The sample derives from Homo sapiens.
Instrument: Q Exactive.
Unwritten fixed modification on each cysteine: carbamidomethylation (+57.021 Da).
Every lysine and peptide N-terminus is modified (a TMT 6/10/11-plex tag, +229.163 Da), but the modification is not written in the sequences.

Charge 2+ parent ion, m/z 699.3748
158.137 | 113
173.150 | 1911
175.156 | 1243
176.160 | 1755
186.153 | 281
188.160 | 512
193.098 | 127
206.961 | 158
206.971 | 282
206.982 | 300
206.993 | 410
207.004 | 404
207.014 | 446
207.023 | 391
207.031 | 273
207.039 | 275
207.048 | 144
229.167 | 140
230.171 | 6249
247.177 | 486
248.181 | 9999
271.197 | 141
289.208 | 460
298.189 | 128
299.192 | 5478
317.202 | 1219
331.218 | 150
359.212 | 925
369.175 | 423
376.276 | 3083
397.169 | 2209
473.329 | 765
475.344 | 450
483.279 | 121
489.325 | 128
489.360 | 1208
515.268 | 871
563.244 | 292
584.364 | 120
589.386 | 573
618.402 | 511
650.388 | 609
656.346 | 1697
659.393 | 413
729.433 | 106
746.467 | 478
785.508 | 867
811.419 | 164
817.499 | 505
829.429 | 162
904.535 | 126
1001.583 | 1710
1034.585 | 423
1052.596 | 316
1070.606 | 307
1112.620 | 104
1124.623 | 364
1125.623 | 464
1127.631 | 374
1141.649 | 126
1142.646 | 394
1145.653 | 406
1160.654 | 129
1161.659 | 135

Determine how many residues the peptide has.
8 residues in total.

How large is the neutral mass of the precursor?
Applying (m/z − 1.00728) × 2 yields 1396.735 Da.

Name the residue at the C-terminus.
K, lysine.

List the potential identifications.
1. S(+79.97)PSAQELK | very strong

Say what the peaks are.
230.17	cleaved tag
376.28	y1
397.17	b1
1001.58	y7
489.36	y2
650.39	prec-H3PO4++
618.40	y3
817.50	y5
746.47	y4
369.18	a1
563.24	b3-H2O
811.42	b6-H3PO4
904.54	y6
483.28	b3-H3PO4
729.43	y4-NH3

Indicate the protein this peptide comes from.
E3 ubiquitin-protein ligase CHIP (STUB1, Q9UNE7), residues 23 to 30.

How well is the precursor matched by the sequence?
With a calculated m/z of 699.3757, the error comes to -1.3 ppm.

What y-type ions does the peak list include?
y1, y2, y3, y4, y5, y6 and y7.

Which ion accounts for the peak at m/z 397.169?
The ion b1 accounts for m/z 397.169: the first residue (S), charge 1+.